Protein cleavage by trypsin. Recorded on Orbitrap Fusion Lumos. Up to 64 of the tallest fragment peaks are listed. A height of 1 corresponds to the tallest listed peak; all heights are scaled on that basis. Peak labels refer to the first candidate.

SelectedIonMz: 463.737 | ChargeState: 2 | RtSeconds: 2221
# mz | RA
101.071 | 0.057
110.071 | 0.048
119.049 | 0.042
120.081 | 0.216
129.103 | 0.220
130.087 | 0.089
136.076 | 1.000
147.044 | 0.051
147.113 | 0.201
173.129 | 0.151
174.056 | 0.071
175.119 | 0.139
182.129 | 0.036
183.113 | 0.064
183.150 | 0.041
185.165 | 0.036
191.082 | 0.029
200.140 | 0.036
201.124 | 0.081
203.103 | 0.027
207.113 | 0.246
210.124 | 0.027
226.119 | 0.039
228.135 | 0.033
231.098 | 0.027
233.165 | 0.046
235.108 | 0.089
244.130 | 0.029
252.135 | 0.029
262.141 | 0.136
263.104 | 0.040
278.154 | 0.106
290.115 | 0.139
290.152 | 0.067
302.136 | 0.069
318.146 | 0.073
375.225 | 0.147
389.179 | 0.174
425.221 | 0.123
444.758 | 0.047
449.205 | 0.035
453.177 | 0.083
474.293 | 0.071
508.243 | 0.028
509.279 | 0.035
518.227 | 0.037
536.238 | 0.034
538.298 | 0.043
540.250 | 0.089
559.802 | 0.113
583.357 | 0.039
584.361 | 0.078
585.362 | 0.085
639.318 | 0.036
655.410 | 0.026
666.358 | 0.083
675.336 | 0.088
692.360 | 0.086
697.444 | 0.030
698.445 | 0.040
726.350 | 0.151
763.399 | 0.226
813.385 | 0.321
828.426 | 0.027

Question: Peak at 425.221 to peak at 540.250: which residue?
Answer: The observed gap, 115.029, agrees with the residue mass of aspartate (D), 115.027.

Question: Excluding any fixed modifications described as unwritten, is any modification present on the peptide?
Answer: No modifications to list.

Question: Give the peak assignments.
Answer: [(147.113, "y1"), (278.154, "y2"), (425.221, "y3"), (540.250, "y4"), (639.318, "y5"), (726.350, "y6"), (813.385, "y7"), (201.124, "b2"), (129.103, "y1-H2O"), (130.087, "y1-NH3"), (183.113, "b2-H2O"), (173.129, "a2"), (302.136, "SVD internal"), (449.205, "SVDF internal"), (120.081, "imm(F)")]

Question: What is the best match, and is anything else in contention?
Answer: ISSVDFMK
Posterior probability: 99%

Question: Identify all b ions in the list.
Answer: b2.

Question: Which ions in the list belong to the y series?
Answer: y1, y2, y3, y4, y5, y6 and y7.

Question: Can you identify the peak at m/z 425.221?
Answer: For m/z 425.221, the assignment is y3: the last 3 residues (FMK), charge 1+.

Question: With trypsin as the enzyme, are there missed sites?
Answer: There are none.